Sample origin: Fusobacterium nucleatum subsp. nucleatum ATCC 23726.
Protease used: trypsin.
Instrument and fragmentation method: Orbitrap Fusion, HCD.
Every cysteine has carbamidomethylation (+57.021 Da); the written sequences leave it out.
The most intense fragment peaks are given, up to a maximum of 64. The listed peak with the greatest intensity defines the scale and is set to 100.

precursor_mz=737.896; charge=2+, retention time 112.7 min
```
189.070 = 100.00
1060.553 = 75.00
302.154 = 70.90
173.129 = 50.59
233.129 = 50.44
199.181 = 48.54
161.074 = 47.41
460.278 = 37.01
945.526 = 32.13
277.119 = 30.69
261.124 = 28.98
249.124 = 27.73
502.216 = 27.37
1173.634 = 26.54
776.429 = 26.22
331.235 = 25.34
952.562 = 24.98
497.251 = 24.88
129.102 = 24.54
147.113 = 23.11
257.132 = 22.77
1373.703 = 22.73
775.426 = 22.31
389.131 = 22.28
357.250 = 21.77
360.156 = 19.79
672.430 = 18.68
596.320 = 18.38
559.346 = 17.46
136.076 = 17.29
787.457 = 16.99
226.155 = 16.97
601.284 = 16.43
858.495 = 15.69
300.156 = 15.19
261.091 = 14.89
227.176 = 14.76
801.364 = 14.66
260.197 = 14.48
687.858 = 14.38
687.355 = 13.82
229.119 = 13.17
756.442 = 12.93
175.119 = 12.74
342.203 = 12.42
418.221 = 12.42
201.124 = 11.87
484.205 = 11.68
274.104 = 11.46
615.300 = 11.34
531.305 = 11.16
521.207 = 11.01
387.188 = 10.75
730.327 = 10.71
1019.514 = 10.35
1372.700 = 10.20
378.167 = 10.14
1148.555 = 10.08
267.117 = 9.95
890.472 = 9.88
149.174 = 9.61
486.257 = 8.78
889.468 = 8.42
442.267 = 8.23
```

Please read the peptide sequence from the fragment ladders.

Neutral mass 1473.777 Da (precursor m/z 737.896, 2+).

The y series is read from the C-terminus and starts from water plus a proton (19.018):
y1 147.113: +128.095 = K
y2 260.197: +113.084 = L/I
y3 331.235: +71.038 = A
y4 460.278: +129.043 = E
y5 559.346: +99.068 = V
y6 672.430: +113.084 = L/I
y7 787.457: +115.027 = D
y8 858.495: +71.038 = A
y9 945.526: +87.031 = S
y10 1060.553: +115.027 = D
y11 1173.634: +113.081 = L/I
Delta (MH+ - last y): 301.15 = residues not identified by this step

b series, reading in from the N-terminus, initial value a proton (1.007):
b2 189.070: +188.063 = a mass that would fit G + M, or S + T
b3 302.154: +113.084 = L/I

Together the steps give [gap 188.063]LLDSADLVEALK, with each open stretch written as its mass. Leu and Ile weigh the same, so both are written L.

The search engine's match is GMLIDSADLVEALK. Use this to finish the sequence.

The gap of 188.063 is GM, calculated 188.062.
Peptide mass: 1473.775 Da (calculated).

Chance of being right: 99%
Assignments: y1 +K at 147.113; y2 +L at 260.197; y3 +A at 331.235; y4 +E at 460.278; y5 +V at 559.346; y6 +L at 672.430; y7 +D at 787.457; y8 +A at 858.495; y9 +S at 945.526; y10 +D at 1060.553; y11 +I at 1173.634; b2 +GM at 189.070; b3 +L at 302.154; y1-H2O at 129.102; y4-H2O at 442.267; a2 at 161.074; internal DSA at 274.104; internal ADL at 300.156; internal LID at 342.203; internal IDSA at 387.188; internal DSAD at 389.131